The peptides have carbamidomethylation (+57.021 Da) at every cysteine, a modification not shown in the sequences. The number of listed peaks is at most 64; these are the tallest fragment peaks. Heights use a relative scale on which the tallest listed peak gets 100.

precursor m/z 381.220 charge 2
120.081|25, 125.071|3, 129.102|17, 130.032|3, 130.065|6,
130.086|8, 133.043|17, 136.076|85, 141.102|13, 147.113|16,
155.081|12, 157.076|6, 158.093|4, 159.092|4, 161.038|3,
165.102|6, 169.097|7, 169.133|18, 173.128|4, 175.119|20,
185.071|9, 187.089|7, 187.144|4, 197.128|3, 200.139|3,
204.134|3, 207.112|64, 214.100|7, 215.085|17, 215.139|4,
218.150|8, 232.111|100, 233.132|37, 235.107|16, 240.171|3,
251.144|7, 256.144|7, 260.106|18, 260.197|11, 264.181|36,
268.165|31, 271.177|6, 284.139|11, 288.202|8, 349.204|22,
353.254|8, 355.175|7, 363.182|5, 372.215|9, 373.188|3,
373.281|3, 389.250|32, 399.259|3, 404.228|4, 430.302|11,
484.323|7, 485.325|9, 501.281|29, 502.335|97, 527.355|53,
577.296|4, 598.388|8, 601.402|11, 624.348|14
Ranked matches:
1. MGALTLR [probable, 85%]
2. other [outside chance, 15%]
PTMs: none
Elemental formula: C32H60N10O9S
Calculated monoisotopic mass: 760.4265 Da
From protein: Uncharacterized protein (Mp_6g07050, A0AAF6BPD6)
Location: 1-7
Protein's organism: Marchantia polymorpha
Assigned peaks:
158.093  y1-NH3
175.119  y1
232.111  a3
260.106  b3
271.177  y2-NH3
288.202  y2
355.175  b4-H2O
372.215  p-H2O++
373.188  b4
389.250  y3
399.259  internal ALTL
484.323  y4-H2O
502.335  y4
Apparently also in the isolation window: YAPGLLK, charge 2, m/z 381.23; its peaks: y1 147.113, b2 235.107, y2 260.197, y3 373.281, y4 430.302, y5 527.355, y6 598.388

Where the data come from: Sample source (organism): Marchantia polymorpha. Sample details: run type: fraction series; material: thallus with rhizoids; pooled conditions: Tak-1, Tak-2, Mpfer-1, Mpmri-1; extract: strong cation exchange fractionation; fraction: SCX fraction 8. Digestion protease: trypsin. Instrument: Q Exactive Plus; fragmentation: HCD.